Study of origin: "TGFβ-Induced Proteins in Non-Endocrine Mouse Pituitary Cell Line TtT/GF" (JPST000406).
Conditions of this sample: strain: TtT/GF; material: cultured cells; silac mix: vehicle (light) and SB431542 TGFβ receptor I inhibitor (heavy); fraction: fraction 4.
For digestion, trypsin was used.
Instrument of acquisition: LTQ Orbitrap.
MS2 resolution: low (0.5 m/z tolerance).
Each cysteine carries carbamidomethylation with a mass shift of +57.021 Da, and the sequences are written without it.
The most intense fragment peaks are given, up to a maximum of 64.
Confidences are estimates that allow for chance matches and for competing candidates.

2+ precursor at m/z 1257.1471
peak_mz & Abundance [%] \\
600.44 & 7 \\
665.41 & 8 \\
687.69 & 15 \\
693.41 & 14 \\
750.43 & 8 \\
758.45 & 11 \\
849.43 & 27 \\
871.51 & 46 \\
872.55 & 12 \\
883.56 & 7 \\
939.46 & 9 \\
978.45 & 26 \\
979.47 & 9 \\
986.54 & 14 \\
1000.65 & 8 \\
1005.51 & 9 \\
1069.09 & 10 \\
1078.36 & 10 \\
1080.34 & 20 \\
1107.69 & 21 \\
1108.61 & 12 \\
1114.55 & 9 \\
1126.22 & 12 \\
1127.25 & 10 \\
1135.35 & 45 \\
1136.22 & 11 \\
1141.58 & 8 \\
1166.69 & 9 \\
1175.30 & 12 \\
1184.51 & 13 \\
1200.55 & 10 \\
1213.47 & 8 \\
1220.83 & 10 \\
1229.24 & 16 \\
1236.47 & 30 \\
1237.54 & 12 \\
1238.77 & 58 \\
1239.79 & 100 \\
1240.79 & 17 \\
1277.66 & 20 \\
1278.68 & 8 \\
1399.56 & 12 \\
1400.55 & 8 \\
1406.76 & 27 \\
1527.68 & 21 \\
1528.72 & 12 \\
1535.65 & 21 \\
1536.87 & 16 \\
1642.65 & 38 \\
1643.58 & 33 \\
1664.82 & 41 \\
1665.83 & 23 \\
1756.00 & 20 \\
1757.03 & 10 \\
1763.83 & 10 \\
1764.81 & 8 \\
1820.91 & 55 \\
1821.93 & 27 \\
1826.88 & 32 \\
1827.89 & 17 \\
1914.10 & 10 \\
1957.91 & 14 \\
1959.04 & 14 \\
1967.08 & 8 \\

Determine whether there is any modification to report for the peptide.
No modifications to list.

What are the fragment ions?
600.44 is y6 | 758.45 is y8 +AS | 871.51 is y9 +L | 986.54 is y10 +D | 1114.55 is y11 +Q | 1277.66 is y12 +Y | 1406.76 is y13 +E | 1535.65 is y14 +E | 1664.82 is y15 +E | 1763.83 is y16 +V | 1820.91 is y17 +G | 1957.91 is y18 +H | 1200.55 is y22^2 | 693.41 is b6 | 750.43 is b7 +G | 849.43 is b8 +V | 978.45 is b9 +E | 1236.47 is b11 +EE | 1399.56 is b12 +Y | 1527.68 is b13 +Q | 1642.65 is b14 +D | 1826.88 is b16 +LA | 665.41 is a6 | 872.55 is y9 M+1 | 979.47 is b9 M+1 | 1237.54 is b11 M+1 | 1278.68 is y12 M+1 | 1400.55 is b12 M+1 | 1528.72 is b13 M+1 | 1643.58 is b14 M+1 | 1665.83 is y15 M+1 | 1764.81 is y16 M+1 | 1821.93 is y17 M+1 | 1827.89 is b16 M+1 | 1959.04 is y18 M+1

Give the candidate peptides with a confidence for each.
ILQNSHGVEEEYQDLASALGLVK
P(correct): 99%
Other contenders: none

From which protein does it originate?
Rho guanine nucleotide exchange factor 2 (Arhgef2, Q60875), residues 402 to 424.

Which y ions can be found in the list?
y6, y8, y9, y10, y11, y12, y13, y14, y15, y16, y17, y18 and y22.

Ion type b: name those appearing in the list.
b6, b7, b8, b9, b11, b12, b13, b14 and b16.

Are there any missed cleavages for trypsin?
No missed sites.